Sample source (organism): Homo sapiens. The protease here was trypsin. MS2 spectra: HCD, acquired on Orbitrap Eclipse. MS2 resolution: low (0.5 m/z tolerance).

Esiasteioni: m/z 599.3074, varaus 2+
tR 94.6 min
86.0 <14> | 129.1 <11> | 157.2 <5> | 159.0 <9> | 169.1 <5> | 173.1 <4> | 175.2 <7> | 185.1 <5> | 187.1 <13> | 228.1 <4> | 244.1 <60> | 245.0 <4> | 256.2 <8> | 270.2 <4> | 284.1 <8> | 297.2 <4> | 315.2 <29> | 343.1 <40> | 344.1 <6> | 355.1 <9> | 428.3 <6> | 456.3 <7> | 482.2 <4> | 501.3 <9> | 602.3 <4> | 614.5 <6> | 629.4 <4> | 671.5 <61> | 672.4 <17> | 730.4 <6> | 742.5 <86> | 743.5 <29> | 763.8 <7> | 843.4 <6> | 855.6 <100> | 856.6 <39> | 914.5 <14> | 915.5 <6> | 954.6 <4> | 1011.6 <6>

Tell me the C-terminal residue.
H (histidine).

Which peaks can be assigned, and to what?
y2 +NH (270.2), y4 +C(cam)A (501.3), y5 +L (614.5), y6 +K (742.5), y7 +L (855.6), y8 +V (954.6), b2 +DQ (244.1), b3 +V (343.1), b4 +L (456.3), a3 (315.2), Imm-L/I (86.0), y6+i (743.5), y7+i (856.6)

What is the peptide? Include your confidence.
DQVLKLC(cam)ANH
Confidence: highly likely, 90%